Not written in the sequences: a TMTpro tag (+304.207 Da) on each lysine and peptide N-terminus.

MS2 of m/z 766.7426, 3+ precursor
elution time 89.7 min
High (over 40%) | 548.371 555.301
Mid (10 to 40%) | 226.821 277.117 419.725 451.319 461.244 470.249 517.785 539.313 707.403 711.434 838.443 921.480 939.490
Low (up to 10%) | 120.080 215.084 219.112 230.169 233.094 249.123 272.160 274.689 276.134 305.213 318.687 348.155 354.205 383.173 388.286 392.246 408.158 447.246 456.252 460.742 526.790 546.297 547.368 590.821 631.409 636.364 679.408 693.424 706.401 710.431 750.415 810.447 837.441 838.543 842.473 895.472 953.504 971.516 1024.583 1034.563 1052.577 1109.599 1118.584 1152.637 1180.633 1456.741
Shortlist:
1. SFPAMTLGAFEMYPK, confident, 99%
Theoretical neutral mass: 2297.2085 Da; Matched intensity: 60%; Measured neutral mass: 2297.206 Da
Annotation:
- imm. F, 120.080
- int(MT-H2O), 215.084
- int(AF), 219.112
- int(MT), 233.094
- int(FE-CO), 249.123
- int(TLG), 272.160
- y2(2+), 274.689
- int(GAF), 276.134
- int(FE), 277.117
- tag ion, 305.213
- int(AFE), 348.155
- b1, 392.246
- int(FEM), 408.158
- y1, 451.319
- b2, 539.313
- y2, 548.371
- b3, 636.364
- a4, 679.408
- y3-H2O, 693.424
- b4, 707.403
- y3, 711.434
- a5, 810.447
- b5, 838.443
- y4, 842.473
- b6-H2O, 921.480
- b6, 939.490
- y5-H2O, 953.504
- y5, 971.516
- a7, 1024.583
- b7-H2O, 1034.563
- b7, 1052.577
- b8, 1109.599
- y6, 1118.584
- a9, 1152.637
- b9, 1180.633
- b11, 1456.741

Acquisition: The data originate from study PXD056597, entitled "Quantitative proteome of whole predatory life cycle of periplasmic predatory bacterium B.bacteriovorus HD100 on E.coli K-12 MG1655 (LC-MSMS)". In terms of species, the sample is from Bdellovibrio bacteriovorus HD100. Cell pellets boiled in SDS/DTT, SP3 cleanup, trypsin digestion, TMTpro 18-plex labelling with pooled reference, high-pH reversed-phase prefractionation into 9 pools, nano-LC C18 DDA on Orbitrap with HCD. Protein cleavage by trypsin. Note that the instrument was Orbitrap Fusion Lumos.